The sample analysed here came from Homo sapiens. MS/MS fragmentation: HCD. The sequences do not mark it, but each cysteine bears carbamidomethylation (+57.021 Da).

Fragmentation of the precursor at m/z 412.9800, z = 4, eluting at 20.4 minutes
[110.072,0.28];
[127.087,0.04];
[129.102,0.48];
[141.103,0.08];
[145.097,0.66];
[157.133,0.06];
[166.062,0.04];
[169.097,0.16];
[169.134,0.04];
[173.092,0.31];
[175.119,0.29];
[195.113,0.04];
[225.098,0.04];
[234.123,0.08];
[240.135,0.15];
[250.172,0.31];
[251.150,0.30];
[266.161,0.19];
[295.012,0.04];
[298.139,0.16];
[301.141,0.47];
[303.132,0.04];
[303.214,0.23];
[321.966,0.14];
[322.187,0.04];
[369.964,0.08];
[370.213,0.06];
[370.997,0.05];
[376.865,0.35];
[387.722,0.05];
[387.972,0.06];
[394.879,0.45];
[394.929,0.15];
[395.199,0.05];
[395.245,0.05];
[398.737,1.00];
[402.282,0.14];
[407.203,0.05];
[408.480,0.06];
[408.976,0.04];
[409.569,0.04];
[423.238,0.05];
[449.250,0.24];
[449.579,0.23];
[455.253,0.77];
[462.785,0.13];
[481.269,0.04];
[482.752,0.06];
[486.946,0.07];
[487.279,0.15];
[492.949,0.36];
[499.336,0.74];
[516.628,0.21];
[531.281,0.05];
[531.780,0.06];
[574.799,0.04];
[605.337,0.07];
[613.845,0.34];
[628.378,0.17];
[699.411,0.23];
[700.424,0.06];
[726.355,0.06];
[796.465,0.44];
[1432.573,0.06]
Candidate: TALHSSQKPAEPVKR, probability 0.90
Elemental formula: C71H121N23O22; Monoisotopic mass: 1647.9057 Da; Intensity explained: 69%; Bonds covered: 12 of 14; Protein match: Serine/threonine-protein kinase 25 (STK25, O00506); Protein positions: 337-351; Residues whose order the peaks leave open: S5-Q7
Marked peaks: 175.119 [y1 +R], 303.214 [y2 +K], 402.282 [y3 +V], 499.336 [y4 +P], 250.172 [y4^2], 628.378 [y5 +E], 699.411 [y6 +A], 796.465 [y7 +P], 398.737 [y7^2], 266.161 [y7^3], 462.785 [y8^2 +K], 613.845 [y11^2 +SSQ], 409.569 [y11^3], 455.253 [y12^3 +H], 492.949 [y13^3 +L], 369.964 [y13^4], 516.628 [y14^3 +A], 387.722 [y14^4], 173.092 [b2 +TA], 423.238 [b4 +LH], 449.579 [b13^3], 605.337 [y11-NH3^2], 145.097 [a2], 408.480 [precursor-H2O^4], 141.103 [int. PA-CO], 169.097 [int. PA], 225.098 [int. HS], 251.150 [int. LH], 298.139 [int. PAE], 303.132 [int. SSQ], 322.187 [int. ALH], 110.072 [Imm-H], 370.213 [y13^4 isotope], 387.972 [y14^4 isotope]